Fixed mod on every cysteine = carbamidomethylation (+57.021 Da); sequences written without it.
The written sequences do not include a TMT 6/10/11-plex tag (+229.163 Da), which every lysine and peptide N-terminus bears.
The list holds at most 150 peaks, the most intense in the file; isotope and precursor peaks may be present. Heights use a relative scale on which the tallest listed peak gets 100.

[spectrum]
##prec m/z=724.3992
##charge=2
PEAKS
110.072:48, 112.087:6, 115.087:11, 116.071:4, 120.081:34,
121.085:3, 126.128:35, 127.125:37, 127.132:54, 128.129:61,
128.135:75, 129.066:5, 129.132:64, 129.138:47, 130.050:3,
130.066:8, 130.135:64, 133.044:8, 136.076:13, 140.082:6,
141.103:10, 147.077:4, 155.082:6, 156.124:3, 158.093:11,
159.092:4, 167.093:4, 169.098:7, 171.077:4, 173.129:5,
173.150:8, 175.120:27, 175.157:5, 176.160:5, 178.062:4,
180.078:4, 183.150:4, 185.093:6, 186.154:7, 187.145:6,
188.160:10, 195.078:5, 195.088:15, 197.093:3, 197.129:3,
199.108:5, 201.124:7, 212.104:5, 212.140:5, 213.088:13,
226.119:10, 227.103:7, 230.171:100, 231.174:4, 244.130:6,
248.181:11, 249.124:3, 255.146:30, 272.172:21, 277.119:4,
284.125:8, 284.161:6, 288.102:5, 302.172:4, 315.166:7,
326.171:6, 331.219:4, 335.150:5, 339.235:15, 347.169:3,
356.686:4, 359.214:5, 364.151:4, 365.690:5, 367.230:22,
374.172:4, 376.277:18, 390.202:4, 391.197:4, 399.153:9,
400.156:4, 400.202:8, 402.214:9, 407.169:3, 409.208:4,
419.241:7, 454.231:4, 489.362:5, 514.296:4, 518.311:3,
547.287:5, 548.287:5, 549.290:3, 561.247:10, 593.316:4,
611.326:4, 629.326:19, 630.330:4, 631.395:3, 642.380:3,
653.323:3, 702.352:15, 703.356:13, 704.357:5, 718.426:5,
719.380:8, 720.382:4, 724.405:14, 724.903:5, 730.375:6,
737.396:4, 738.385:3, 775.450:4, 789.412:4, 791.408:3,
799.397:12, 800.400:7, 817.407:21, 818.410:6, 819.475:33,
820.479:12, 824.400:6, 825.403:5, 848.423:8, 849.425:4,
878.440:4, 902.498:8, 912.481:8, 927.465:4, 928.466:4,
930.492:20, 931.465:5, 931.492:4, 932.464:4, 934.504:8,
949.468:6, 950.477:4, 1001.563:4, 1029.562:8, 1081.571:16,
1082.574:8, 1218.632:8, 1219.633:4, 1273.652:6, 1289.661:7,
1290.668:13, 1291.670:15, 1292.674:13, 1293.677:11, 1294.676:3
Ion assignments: 175.120 (y1), 272.172 (y2), 419.241 (y3), 518.311 (y4), 631.395 (y5), 718.426 (y6), 819.475 (y7), 934.504 (y8), 1081.571 (y9), 367.230 (b1), 514.296 (b2), 629.326 (b3), 730.375 (b4), 817.407 (b5), 409.208 (b5(2+)), 930.492 (b6), 1029.562 (b7), 158.093 (y1-17), 255.146 (y2-17), 402.214 (y3-17), 799.397 (b5-18), 400.202 (b5-18(2+)), 912.481 (b6-18), 339.235 (a1), 789.412 (a5), 902.498 (a6), 1001.563 (a7), 724.405 (precursor(2+)), 173.129 (int(SL-28)), 201.124 (int(SL)), 284.161 (int(TSL-18)), 302.172 (int(TSL)), 364.151 (int(FN(deam)T)), 110.072 (Imm-H), 112.087 (Imm-R-17), 120.081 (Imm-F), 230.171 (tag ion), 126.128 (tag reporter), 127.125 (tag reporter), 127.132 (tag reporter), 128.129 (tag reporter), 128.135 (tag reporter), 129.132 (tag reporter), 129.138 (tag reporter), 130.135 (tag reporter), 121.085 (Imm-F isotope), 231.174 (tag ion isotope), 630.330 (b3 isotope), 724.903 (precursor(2+) isotope), 800.400 (b5-18 isotope), 818.410 (b5 isotope), 820.479 (y7 isotope), 931.492 (b6 isotope), 1082.574 (y9 isotope)
Candidate sequences: {"HFN(deam)TSLVFPR": "confident"}
Modifications: deamidation on N3
Elemental formula: C65[13C]4H103N16[15N]O17
Calculated mass: 1446.7822 Da
Precursor error: +1.1 ppm
Intensity explained: 64%
Backbone bonds with an ion: 9 of 9
From protein: Thioredoxin domain-containing protein 11 (Txndc11, Q8K2W3)
Location: 293-302
Organism: Mus musculus
Measured neutral mass: 1446.784 Da
Stretches of unproven order: none

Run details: Species sampled: Mus musculus. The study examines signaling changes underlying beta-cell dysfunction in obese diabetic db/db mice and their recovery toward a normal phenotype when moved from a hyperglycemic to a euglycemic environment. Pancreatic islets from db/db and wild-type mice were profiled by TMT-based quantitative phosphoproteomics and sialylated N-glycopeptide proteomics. Sample conditions: strain: C57BL/6J; material: pancreatic islets.